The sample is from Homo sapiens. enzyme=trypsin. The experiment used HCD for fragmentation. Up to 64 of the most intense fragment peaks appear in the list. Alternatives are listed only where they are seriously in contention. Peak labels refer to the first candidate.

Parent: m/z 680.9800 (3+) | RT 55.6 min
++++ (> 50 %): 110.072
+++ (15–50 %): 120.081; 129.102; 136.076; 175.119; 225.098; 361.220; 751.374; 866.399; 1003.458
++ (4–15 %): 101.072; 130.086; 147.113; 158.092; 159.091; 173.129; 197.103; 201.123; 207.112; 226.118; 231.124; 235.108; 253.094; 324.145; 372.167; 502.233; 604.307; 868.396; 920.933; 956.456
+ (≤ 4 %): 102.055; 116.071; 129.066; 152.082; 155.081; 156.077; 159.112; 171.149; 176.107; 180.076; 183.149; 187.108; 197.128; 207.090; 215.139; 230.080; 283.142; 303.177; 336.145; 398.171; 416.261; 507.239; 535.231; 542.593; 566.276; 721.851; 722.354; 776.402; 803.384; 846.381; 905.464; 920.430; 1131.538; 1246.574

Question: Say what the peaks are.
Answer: y1+ at 175.119, y3+ at 361.220, y5+ at 604.307, y6+ at 751.374, y7+ at 866.399, y8+ at 1003.458, y8++ at 502.233, y9++ at 566.276, y10+ at 1246.574, b2+ at 225.098, b3+ at 372.167, b4+ at 535.231, y1-NH3+ at 158.092, b2-H2O+ at 207.090, b7-CH4SO+ at 846.381, a2+ at 197.103, int SV-CO at 159.112, int SV at 187.108, int SF-CO at 207.112, int SF at 235.108, int HD at 253.094, int SFY at 398.171, Q immonium at 101.072, H immonium at 110.072, F immonium at 120.081, Y immonium at 136.076

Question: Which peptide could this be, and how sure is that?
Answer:
1. HSFYM[+15.9949]LDKHDFQDSVR, 0.99